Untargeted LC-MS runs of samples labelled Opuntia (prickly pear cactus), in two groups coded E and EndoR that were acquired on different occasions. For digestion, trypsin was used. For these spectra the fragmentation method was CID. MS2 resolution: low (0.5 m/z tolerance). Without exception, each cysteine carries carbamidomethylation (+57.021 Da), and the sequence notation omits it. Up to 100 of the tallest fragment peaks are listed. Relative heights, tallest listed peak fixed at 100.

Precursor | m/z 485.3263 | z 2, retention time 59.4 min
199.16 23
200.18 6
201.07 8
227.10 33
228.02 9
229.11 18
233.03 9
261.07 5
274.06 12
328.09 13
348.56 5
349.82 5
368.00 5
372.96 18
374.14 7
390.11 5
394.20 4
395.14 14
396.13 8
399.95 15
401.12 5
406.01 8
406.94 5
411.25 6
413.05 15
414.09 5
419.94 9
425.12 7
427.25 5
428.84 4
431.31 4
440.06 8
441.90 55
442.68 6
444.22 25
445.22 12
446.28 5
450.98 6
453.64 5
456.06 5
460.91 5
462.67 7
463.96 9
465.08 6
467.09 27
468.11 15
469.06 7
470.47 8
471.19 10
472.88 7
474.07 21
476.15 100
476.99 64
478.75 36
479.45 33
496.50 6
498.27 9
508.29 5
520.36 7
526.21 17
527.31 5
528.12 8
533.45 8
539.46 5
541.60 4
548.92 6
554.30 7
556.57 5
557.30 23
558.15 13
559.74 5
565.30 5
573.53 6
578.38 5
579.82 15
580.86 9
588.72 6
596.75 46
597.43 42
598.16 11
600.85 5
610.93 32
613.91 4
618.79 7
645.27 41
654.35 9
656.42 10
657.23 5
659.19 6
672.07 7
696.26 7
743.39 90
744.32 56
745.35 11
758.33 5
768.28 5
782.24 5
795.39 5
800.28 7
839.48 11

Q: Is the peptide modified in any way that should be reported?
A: No, there is none to report.

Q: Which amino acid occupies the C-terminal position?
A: Arginine [R].

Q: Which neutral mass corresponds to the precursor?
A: The neutral mass is 968.638 Da, from (m/z − 1.00728) × 2.

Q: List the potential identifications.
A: {"LLSVLAVVR": "99%"}

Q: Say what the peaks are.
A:
* 476.15 = precursor-H2O²⁺
* 743.39 = y7
* 744.32 = y7+i
* 597.43 = b6
* 227.10 = b2
* 444.22 = y4
* 557.30 = y5
* 199.16 = a2
* 526.21 = b5
* 395.14 = b4-H2O
* 274.06 = y2
* 839.48 = y8-NH3
* 656.42 = y6
* 498.27 = a5
* 527.31 = b5+i
* 508.29 = b5-H2O
* 657.23 = y6+i
* 795.39 = b8

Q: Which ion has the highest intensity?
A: At m/z 476.15: precursor-H2O²⁺, corresponding to the whole peptide after loss of water.

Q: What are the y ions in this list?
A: y2, y4, y5, y6 and y7.

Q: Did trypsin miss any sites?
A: Count: 0.